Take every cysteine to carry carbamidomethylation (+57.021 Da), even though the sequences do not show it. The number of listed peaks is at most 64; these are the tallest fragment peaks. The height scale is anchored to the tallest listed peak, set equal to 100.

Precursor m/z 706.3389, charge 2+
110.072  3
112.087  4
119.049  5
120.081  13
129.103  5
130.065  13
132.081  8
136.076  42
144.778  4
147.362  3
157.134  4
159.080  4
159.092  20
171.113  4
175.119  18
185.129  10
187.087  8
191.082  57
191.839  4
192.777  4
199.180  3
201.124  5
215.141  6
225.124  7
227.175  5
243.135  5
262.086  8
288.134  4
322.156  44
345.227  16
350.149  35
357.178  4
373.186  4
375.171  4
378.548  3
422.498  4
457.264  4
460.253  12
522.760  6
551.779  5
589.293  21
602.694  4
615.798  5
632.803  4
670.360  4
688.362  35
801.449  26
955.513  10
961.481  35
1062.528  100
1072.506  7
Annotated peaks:
immonium R-NH3 112.087
immonium Y 136.076
immonium W 159.092
AV internal 171.113
y1+ 175.119
TC internal 262.086
WT internal 288.134
a2+ 322.156
y3+ 345.227
b2+ 350.149
TCL internal 375.171
y4+ 460.253
y9-H2O++ 522.760
y5+ 589.293
y10-H2O++ 615.798
y6-H2O+ 670.360
y6+ 688.362
y7+ 801.449
y8+ 961.481
y9+ 1062.528
Likeliest peptide: YWTCLVEDAVR, confident
PTMs: only the fixed ones
Calculated monoisotopic mass: 1410.6602 Da
Precursor mass error: +2.2 ppm
Matched intensity: 66%
Backbone bonds with an ion: 8 of 10
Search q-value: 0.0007
Organism: Burkholderia thailandensis
Stretches of unproven order: Y1-W2, A9-V10

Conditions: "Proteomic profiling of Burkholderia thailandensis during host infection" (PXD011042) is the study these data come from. Species listed for the study: Homo sapiens and Burkholderia thailandensis. Sample conditions: extract: total lysate (input); fraction: gel band 9. Peptides were generated by digestion with trypsin. Tandem mass spectra were obtained on Q Exactive.